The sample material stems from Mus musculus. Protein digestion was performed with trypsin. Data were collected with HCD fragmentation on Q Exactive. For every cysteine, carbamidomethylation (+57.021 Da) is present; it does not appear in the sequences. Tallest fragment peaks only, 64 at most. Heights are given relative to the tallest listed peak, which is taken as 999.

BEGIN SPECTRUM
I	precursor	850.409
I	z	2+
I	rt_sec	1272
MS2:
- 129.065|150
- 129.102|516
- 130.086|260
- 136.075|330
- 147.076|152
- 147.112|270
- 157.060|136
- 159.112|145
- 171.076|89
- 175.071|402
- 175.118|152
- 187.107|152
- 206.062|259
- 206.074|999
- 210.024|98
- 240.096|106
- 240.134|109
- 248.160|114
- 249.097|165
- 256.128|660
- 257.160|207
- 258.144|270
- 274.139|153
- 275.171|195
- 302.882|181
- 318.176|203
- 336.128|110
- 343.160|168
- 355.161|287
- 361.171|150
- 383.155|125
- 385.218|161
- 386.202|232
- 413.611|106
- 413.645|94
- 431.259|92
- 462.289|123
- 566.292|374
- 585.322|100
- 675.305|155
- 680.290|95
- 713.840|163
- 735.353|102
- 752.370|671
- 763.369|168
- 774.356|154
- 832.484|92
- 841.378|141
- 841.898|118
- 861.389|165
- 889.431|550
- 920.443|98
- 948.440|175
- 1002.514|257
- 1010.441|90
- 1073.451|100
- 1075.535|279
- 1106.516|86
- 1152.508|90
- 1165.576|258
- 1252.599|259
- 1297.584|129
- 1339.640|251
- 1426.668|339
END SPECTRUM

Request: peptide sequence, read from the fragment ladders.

Precursor: m/z 850.409; charge: 2+; neutral mass: 1698.803 Da.

y ladder, starting at 19.018 for water plus a proton, read from the C-terminus:
y1 147.112: +128.094 = K
y2 275.171: +128.059 = Q
y4 566.292: +291.121 = possibly Q + Y
y5 752.370: +186.078 = W
y6 889.431: +137.061 = H
y7 1002.514: +113.083 = L/I
y8 1165.576: +163.062 = Y
y9 1252.599: +87.023 = S
y10 1339.640: +87.041 = S
y11 1426.668: +87.028 = S
Last y -> MH+ (whole peptide): 273.14 = a gap, left open

Here is the b series, read from the N-terminus and starting from a proton (1.007):
b2 175.071: +174.064 = maybe S + S
b3 274.139: +99.068 = V
b4 361.171: +87.032 = S
b 948.440: +587.269 = a gap, left open
b 1297.584: +349.144 = possibly W + Y
The gap from the last b ion to the whole peptide (MH+, less water) is 384.22, which corresponds to a gap, left open

Across the two ladders, b 1297.584 to the complement of y 566.292: 163.06 = Y
Across the two ladders, b 1297.584 to the complement of y 275.171: 128.06 = Q

What the steps support is [gap 174.064]VSSSYLHWYQQK; they leave the rest open. Leu and Ile weigh the same, so both are written L.

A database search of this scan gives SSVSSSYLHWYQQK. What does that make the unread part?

174.064: SS, 174.064 by calculation
Peptide mass: 1698.800 Da (calculated).

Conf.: 99%
Interpreted peaks:
| m/z | ion |
|---|---|
| 129.10 | y1-H2O |
| 130.09 | y1-NH3 |
| 136.08 | immonium Y |
| 147.08 | a2 |
| 147.11 | y1 |
| 157.06 | b2-H2O |
| 159.11 | internal SV-CO |
| 175.07 | b2 |
| 187.11 | internal SV |
| 256.13 | b3-H2O |
| 257.16 | y2-H2O |
| 258.14 | y2-NH3 |
| 274.14 | b3 |
| 275.17 | y2 |
| 343.16 | b4-H2O |
| 361.17 | b4 |
| 385.22 | y3-H2O |
| 386.20 | y3-NH3 |
| 566.29 | y4 |
| 680.29 | b7-H2O |
| 713.84 | y11²⁺ |
| 752.37 | y5 |
| 763.37 | y12²⁺ |
| 841.90 | precursor-NH3²⁺ |
| 889.43 | y6 |
| 920.44 | a9 |
| 948.44 | b9 |
| 1002.51 | y7 |
| 1165.58 | y8 |
| 1252.60 | y9 |
| 1297.58 | b11 |
| 1339.64 | y10 |
| 1426.67 | y11 |